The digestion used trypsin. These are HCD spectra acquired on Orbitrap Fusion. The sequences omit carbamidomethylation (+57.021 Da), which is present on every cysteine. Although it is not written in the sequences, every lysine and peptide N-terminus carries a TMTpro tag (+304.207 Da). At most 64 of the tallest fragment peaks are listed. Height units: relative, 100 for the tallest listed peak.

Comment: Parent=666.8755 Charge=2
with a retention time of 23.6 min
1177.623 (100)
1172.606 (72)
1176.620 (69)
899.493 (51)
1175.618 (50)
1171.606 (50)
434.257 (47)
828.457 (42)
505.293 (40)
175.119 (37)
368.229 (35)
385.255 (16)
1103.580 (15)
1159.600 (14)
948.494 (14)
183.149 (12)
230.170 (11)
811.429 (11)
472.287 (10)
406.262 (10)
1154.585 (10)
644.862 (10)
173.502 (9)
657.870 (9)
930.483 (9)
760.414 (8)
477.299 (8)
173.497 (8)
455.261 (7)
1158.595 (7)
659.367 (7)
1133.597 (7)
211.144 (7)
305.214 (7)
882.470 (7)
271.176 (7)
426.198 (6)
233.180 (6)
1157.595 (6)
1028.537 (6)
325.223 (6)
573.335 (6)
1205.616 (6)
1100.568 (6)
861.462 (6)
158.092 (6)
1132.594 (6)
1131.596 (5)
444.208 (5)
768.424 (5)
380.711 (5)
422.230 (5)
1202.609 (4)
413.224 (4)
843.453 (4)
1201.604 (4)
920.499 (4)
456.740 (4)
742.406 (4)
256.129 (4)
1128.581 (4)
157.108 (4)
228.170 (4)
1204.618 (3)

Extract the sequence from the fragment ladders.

Precursor at m/z 666.8755 and 2+, hence neutral mass 1331.736 Da.

Stepping through the y ions from the C-terminus, beginning from water plus a proton (19.018):
y1 175.119: +156.101 = R
y3 385.255: +210.136 = possibly L/I + P
y4 472.287: +87.032 = S
y5 573.335: +101.048 = T
y? 828.457: +255.122 = a stretch of undetermined residues
y? 899.493: +71.036 = A
The gap from the last y ion to the whole peptide (MH+) is 433.25, which corresponds to E with the terminal +304.21

The b ions, taken from the N-terminus, build up from a proton (1.007):
b1 434.257: +433.250 = E with the terminal +304.21
b2 505.293: +71.036 = A
b4 659.367: +154.074 = possibly G + P
b5 760.414: +101.047 = T
b6 861.462: +101.048 = T
b7 948.494: +87.032 = S
MH+ less water exceeds the last b ion by 366.24, corresponding to a stretch of undetermined residues

Together the steps give EA[154.074 Da]TTS[210.136 Da]R, with each open stretch written as its mass.

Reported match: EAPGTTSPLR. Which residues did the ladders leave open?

The gap of 154.074 is PG, calculated 154.074.
The gap of 210.136 is PL, calculated 210.137.
Calculated mass 1331.737 Da; observed 1331.736 Da.

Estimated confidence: high
Marked peaks: 175.119 y(1); 385.255 y(3); 472.287 y(4); 573.335 y(5); 828.457 y(8); 899.493 y(9); 434.257 b(1); 505.293 b(2); 659.367 b(4); 760.414 b(5); 861.462 b(6); 948.494 b(7); 157.108 y(1)-18; 158.092 y(1)-17; 271.176 y(2)-17; 368.229 y(3)-17; 455.261 y(4)-17; 811.429 y(8)-17; 882.470 y(9)-17; 742.406 b(5)-18; 843.453 b(6)-18; 930.483 b(7)-18; 406.262 a(1); 477.299 a(2); 920.499 a(7); 657.870 prec-18^2+; 183.149 int. PL-28; 211.144 int. PL; 256.129 int. PGT; 444.208 int. PGTTS; 305.214 tag ion